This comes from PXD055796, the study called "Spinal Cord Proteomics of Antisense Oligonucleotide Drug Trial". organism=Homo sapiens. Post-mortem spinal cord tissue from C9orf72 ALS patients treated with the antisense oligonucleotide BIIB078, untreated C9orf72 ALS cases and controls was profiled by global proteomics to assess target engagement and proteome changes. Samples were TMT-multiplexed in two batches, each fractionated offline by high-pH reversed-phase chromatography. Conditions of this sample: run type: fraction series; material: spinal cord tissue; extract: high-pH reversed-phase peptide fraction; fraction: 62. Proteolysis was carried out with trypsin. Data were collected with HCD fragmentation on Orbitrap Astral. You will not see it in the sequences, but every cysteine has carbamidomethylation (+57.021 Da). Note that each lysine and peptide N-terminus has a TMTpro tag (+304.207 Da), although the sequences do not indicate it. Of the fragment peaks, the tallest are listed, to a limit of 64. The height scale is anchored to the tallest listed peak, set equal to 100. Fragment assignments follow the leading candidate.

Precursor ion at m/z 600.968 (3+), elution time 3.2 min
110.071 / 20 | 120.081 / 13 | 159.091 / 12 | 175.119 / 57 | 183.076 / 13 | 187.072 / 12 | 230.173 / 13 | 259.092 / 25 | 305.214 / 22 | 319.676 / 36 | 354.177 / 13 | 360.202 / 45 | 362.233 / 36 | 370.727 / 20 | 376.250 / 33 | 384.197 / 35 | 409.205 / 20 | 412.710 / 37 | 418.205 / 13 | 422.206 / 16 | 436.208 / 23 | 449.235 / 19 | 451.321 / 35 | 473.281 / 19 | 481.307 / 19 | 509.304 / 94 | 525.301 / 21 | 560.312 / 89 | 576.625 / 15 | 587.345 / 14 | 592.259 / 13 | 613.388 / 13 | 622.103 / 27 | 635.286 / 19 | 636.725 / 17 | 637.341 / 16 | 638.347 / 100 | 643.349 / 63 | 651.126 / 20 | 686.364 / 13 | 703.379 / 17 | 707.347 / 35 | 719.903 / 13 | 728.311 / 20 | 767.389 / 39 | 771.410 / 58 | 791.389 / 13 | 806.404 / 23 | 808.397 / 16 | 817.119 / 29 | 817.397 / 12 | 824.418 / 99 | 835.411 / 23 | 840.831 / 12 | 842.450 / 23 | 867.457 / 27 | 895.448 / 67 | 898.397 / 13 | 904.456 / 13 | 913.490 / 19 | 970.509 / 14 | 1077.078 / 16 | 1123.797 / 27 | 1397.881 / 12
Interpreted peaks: {"imm F": 120.081, "y1+": 175.119, "int(EG)": 187.072, "int(EE)": 259.092, "cleaved tag": 305.214, "y6++": 354.177, "y3+": 360.202, "b1+": 362.233, "y7-H2O++": 409.205, "y7++": 418.205, "y4+": 473.281, "a2+": 481.307, "b2+": 509.304, "y5+": 560.312, "b3+": 638.347, "y6-CH4SO+": 643.349, "y6+": 707.347, "b4+": 767.389, "y7-CH4SO+": 771.410, "b5-H2O+": 806.404, "y7-H2O+": 817.397, "b5+": 824.418, "y7+": 835.411, "y8-CH4SO+": 842.450, "a6+": 867.457, "b6+": 895.448, "y9-CH4SO+": 913.490, "y10-CH4SO+": 970.509}
Possible peptides:
1) GFEEGAAQM[Oxidation]SLGQR: 99%
Modified residues: oxidation on M9; Share of listed intensity explained: 61%; Cleavages seen: 12 of 13; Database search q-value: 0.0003; Protein match: Peptidyl-prolyl cis-trans isomerase FKBP1B (FKBP1B, P68106); Protein positions: 59-72; Taxon: Homo sapiens; Observed mass: 1799.882 Da; Residues whose order the peaks leave open: G12-Q13